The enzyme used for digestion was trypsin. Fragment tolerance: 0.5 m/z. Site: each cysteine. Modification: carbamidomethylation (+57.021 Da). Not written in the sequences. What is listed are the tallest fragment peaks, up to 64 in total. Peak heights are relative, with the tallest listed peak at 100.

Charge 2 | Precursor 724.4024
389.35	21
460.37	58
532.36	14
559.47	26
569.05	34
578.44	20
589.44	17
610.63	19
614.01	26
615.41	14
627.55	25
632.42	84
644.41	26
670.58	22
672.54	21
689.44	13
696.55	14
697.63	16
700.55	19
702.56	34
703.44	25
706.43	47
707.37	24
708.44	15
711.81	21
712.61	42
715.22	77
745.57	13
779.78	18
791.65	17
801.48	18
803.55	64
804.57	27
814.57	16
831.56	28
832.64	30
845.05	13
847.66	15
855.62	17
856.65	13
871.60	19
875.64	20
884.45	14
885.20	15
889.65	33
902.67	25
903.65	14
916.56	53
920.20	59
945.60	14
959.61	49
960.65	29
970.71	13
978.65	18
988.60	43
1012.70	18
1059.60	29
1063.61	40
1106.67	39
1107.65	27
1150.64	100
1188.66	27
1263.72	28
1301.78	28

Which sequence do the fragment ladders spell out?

The precursor's neutral mass is 1446.790 Da, given m/z 724.4024 and charge 2+.

y ladder, starting at 19.018 for water plus a proton, read from the C-terminus:
y 389.35: +370.33 = a stretch that the mass alone does not identify
y 460.37: +71.02 = A
y 559.47: +99.10 = V
y 672.54: +113.07 = L/I
y 801.48: +128.94 = E
y 916.56: +115.08 = D
y 1063.61: +147.05 = F
y 1150.64: +87.03 = S
y 1263.72: +113.08 = L/I
MH+ - last y ion: 184.08 = a gap (could be A + L/I, or P + S, in either order)

The b series is read from the N-terminus and starts from a proton (1.007):
b 532.36: +531.35 = a stretch that the mass alone does not identify
b 889.65: +357.29 = a stretch that the mass alone does not identify
b 988.60: +98.95 = V
b 1059.60: +71.00 = A
b 1188.66: +129.06 = E
b 1301.78: +113.12 = L/I
From the final b ion to the full peptide (MH+, water subtracted): 128.01 = K/Q

Reading, N- to C-terminus: <184.08>LSFDELVAEL(K/Q) (unresolved stretches are given as masses). Each L may be isoleucine.

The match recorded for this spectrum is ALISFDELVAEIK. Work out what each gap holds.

AL accounts for the 184.08 gap (calc. 184.121).
Peptide mass: 1446.797 Da (calculated).

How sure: confident, 99%
Labelled peaks: y3 at 389.35 | y4 at 460.37 | b5 at 532.36 | y5 at 559.47 | y11^2+ at 632.42 | y6 at 672.54 | p-18^2+ at 715.22 | y7 at 801.48 | b8-18 at 871.60 | b8 at 889.65 | y8 at 916.56 | b9 at 988.60 | b10 at 1059.60 | y9 at 1063.61 | y10 at 1150.64 | b11 at 1188.66 | y11 at 1263.72 | b12 at 1301.78